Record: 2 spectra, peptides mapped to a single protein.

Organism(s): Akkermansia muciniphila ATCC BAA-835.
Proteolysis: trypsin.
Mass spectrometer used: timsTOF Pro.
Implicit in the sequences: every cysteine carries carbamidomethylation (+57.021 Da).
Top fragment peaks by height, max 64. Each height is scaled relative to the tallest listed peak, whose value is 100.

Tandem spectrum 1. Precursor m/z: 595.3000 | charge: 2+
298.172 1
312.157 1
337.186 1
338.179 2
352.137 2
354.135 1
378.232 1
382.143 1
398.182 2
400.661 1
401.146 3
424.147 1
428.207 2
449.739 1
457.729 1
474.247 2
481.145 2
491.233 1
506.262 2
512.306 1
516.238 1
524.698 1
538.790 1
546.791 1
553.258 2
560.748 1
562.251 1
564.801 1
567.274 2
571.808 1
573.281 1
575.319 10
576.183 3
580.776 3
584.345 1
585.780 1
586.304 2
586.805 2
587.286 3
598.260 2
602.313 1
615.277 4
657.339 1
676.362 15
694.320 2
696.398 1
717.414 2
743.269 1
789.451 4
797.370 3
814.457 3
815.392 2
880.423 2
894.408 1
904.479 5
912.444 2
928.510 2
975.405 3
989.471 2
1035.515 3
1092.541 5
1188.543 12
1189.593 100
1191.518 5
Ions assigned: 575.319: y5, 676.362: y6, 789.451: y7, 904.479: y8, 1035.515: y9, 1092.541: y10, 401.146: b4, 615.277: b6, 912.444: b9, 694.320: b7-18, 587.286: a6, 1189.593: parent
First choice: PGMDITPTVMK
ID confidence: confident

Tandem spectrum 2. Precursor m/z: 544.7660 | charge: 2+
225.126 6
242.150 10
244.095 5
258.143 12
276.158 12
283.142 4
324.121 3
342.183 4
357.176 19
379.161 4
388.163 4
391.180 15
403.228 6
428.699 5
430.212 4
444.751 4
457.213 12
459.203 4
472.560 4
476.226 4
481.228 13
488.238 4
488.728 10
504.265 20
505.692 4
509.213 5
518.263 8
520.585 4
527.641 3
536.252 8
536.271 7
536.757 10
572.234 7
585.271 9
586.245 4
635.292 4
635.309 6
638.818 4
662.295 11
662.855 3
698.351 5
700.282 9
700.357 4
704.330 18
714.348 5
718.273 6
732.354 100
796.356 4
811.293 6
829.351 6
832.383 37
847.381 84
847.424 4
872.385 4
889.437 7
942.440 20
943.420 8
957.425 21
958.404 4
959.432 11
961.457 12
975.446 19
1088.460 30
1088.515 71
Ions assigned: 276.158: y2, 391.180: y3, 504.265: y4, 635.309: y5, 732.354: y6, 847.381: y7, 975.446: y8, 242.150: b2, 357.176: b3, 585.271: b5, 698.351: b6, 942.440: b8, 258.143: y2-18, 714.348: y6-18, 957.425: y8-18, 958.404: y8-17, 225.126: b2-17, 796.356: b7-17, 536.252: parent-17^2, 342.183: internal PML, 457.213: internal DPML, 536.757: parent-17^2+i
First choice: LQDPMLN(deam)EK
ID confidence: confident

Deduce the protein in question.
Outer membrane chaperone Skp (OmpH) (Amuc_0405, B2UND1).

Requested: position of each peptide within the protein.
LQDPMLNEK (80-88), PGMDITPTVMK (172-182).

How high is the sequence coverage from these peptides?
That is 20 of 211 residues, so 9%.